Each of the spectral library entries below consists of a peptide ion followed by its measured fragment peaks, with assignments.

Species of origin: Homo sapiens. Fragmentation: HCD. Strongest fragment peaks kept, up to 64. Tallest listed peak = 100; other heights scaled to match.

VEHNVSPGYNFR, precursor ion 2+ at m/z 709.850
840.406	100 "y(7)"
753.369	88 "y(6)"
595.792	74 "y(10)^2+"
646.323	62
1053.509	59 "y(9)"
499.288	58
841.398	44
366.180	43 "b(3)"
963.445	42
939.469	41 "y(8)"
110.072	41 "imm H"
175.120	38 "y(1)"
493.177	22
480.221	19 "b(4)"
422.157	18
136.077	18 "imm Y"
252.109	17 "internal-HN"
579.288	17 "b(5)"
218.151	15
666.294	14
341.146	12
333.173	12
656.318	11 "y(5)"
271.177	10
322.187	10 "y(2)"
129.103	10
416.214	9
267.109	9 "internal-EH"
295.105	8
298.558	8
249.101	8 "internal-EH-H2O"
199.902	8
184.369	7
164.493	6
113.131	5
Certainty: 0.99